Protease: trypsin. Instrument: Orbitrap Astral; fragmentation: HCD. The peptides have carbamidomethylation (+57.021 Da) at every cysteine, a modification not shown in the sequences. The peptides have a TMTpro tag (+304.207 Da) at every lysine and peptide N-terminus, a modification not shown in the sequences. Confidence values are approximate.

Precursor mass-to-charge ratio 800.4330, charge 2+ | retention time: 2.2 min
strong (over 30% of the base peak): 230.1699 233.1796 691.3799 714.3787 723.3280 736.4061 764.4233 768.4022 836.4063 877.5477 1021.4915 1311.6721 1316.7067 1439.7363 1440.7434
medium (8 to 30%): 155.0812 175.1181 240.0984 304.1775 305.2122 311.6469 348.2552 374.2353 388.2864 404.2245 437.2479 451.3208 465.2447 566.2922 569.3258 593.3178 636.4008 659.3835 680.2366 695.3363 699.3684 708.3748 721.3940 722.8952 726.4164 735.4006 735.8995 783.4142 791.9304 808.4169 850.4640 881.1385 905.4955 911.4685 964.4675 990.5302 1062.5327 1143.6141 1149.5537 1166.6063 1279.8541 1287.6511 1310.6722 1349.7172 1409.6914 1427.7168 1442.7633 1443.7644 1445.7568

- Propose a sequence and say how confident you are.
  1. CEELQGQK, 0.95

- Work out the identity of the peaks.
  451.3208  y1
636.4008  y3
877.5477  y5
465.2447  b1
723.3280  b3
836.4063  b4
964.4675  b5
1021.4915  b6
1149.5537  b7
437.2479  a1
566.2922  a2
695.3363  a3
808.4169  a4
791.9304  parent-NH3++
305.2122  intact tag

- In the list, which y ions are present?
  y1, y3 and y5.

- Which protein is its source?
  Properdin (CFP, P27918), residues 439 to 446.

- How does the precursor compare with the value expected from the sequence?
  Error -4.3 ppm vs. calculated m/z 800.4364.